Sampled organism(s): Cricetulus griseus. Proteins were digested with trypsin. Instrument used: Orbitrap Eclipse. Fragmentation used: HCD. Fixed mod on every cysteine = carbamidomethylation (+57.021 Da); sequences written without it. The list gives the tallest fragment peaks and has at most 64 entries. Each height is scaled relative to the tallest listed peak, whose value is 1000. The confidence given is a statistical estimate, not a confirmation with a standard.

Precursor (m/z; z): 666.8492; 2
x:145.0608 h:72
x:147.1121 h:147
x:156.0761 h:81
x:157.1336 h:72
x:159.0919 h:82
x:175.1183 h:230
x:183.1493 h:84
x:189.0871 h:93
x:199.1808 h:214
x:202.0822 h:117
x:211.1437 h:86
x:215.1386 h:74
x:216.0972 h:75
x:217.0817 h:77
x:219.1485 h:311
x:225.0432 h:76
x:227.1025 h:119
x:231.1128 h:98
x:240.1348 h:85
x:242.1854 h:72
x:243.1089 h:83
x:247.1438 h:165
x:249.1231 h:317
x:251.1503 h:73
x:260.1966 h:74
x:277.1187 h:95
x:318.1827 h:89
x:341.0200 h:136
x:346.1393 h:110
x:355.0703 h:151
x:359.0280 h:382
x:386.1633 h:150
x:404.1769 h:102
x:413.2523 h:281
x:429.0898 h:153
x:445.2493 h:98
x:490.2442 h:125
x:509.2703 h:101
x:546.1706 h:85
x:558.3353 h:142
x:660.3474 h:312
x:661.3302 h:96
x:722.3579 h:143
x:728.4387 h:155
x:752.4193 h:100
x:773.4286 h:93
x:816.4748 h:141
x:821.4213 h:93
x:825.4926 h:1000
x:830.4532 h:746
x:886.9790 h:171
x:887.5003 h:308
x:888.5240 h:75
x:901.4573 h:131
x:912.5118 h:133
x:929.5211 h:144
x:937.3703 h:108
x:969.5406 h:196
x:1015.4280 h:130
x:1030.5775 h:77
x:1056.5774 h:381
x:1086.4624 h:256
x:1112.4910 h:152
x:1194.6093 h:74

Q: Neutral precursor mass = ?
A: The neutral mass is 1331.684 Da, from (m/z − 1.00728) × 2.

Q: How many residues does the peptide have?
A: Number of residues: 13.

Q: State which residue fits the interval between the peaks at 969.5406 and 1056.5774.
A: The peaks are 87.0368 apart, matching serine (S) with residue mass 87.0320.

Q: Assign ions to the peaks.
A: y1 at 175.1183, a2 at 249.1231, b2 at 277.1187, b3-H2O at 346.1393, y8++ at 413.2523, y4 at 445.2493, y5 at 558.3353, y7 at 728.4387, y8 at 825.4926, y9 at 912.5118, y10 at 969.5406, y11 at 1056.5774

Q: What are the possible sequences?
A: EFSGSPGLLNGVR
Confidence: 0.99
Also possible: none found

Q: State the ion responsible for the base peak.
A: The ion at m/z 825.4926 is y8, corresponding to the last 8 residues (PGLLNGVR), charge 1+.

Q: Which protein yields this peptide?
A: WD repeat-containing protein 89 (Wdr89, A0A9J7G1K7), residues 116 to 128.

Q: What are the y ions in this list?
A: y1, y4, y5, y7, y8, y9, y10 and y11.